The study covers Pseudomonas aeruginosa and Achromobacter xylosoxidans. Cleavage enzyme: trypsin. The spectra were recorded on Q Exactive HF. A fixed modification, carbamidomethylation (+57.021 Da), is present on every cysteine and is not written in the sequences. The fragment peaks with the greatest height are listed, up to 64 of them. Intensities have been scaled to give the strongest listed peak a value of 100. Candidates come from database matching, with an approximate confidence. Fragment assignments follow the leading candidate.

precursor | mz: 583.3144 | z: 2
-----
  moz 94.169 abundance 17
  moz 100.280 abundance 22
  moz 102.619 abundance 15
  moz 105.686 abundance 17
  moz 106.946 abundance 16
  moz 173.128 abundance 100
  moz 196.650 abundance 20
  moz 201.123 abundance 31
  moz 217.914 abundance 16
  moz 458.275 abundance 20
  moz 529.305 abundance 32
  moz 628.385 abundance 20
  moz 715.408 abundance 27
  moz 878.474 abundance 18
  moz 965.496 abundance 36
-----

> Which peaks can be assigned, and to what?
  173.128 a2
  965.496 y9
  529.305 y5
  201.123 b2
  715.408 y7
  628.385 y6
  458.275 y4
  878.474 y8

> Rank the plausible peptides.
TVSYSVAPSVR, 99%

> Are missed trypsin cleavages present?
Count: 0.

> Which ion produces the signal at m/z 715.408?
The peak at m/z 715.408 is y7: the last 7 residues (SVAPSVR), charge 1+.